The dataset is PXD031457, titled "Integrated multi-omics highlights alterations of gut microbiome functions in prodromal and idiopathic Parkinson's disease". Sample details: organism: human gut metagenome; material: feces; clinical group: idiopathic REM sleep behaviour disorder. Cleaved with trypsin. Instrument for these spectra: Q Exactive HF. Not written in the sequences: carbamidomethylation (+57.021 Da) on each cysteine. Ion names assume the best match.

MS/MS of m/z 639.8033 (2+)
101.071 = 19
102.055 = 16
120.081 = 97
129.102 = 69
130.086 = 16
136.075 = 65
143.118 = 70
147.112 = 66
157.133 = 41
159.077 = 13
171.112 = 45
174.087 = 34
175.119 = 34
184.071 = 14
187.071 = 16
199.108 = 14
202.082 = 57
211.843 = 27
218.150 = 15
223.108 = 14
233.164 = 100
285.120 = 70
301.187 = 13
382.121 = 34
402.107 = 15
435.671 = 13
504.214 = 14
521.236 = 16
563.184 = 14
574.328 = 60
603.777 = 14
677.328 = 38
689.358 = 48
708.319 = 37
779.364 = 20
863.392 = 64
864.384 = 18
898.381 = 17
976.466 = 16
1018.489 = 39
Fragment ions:
ion	m/z
y1 +K	147.112
y4 +QMD	521.236
y6 +GV	677.328
y8 +GE	863.392
y9 +I	976.466
b2 +NS	202.082
y1-H2O	129.102
y1-NH3	130.086
y4-NH3	504.214
b2-H2O	184.071
b3-H2O	285.120
a2	174.087
imm. Q	101.071
imm. E	102.055
Proposed peptide: NSTIGEGVQMDK
Reliability: 0.99
Formula: C51H87N15O21S; Intensity explained: 36%; Bonds covered: 6 of 11; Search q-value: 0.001; Precursor neutral mass: 1277.592 Da; Order not fixed by the main ion series: N1-S2, G5-E6, G7-V8, Q9-D11